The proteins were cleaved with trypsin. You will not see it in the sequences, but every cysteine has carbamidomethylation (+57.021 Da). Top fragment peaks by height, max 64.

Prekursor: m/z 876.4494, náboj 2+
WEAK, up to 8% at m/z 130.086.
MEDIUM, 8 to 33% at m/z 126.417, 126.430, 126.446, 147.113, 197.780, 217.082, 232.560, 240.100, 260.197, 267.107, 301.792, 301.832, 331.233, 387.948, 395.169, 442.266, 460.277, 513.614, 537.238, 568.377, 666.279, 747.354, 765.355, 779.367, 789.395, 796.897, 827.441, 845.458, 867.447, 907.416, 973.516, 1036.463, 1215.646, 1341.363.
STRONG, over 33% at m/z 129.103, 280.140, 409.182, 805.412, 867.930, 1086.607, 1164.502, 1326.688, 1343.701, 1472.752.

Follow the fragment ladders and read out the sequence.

The precursor ion (m/z 876.4494, charge 2+) has a neutral mass of 1750.884 Da.

y series, C-terminal residue first, counted from water plus a proton (19.018):
y1 147.113: +128.095 = K
y2 260.197: +113.084 = L/I
y3 331.233: +71.036 = A
y4 460.277: +129.044 = E
y? 845.458: +385.181 = residues left unassigned
y? 973.516: +128.058 = Q
y? 1086.607: +113.091 = L/I
y? 1215.646: +129.039 = E
y? 1343.701: +128.055 = Q
y? 1472.752: +129.051 = E
Remainder from the last y ion to MH+: 279.14 = residues left unassigned

b ladder, read from the N-terminal end, beginning with a proton (1.007):
b? 280.140: +279.133 = residues left unassigned
b? 409.182: +129.042 = E
b? 537.238: +128.056 = Q
b? 666.279: +129.041 = E
b? 779.367: +113.088 = L/I
b? 907.416: +128.049 = Q
b? 1036.463: +129.047 = E
b? 1164.502: +128.039 = Q

Joining the ladders at b 1164.502 and y 460.277: 128.12 = K

Putting the steps together: [gap 279.133]EQELQEQKEALK. This is not a full sequence. Mass does not tell L from I, so L stands for either.

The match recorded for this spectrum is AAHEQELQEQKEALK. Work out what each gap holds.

Gap 279.133 -> AAH (279.133)
Whole peptide: calculated 1750.885 Da, measured 1750.884.

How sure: very strong
Identified fragments:
mz,ion
129.103,y1-H2O
130.086,y1-NH3
147.113,y1
260.197,y2
267.107,internal HE
280.140,b3
331.233,y3
409.182,b4
442.266,y4-H2O
460.277,y4
537.238,b5
666.279,b6
779.367,b7
796.897,y13-NH3²⁺
805.412,y13²⁺
845.458,y7
867.447,p-H2O²⁺
867.930,p-NH3²⁺
907.416,b8
973.516,y8
1036.463,b9
1086.607,y9
1164.502,b10
1215.646,y10
1326.688,y11-NH3
1343.701,y11
1472.752,y12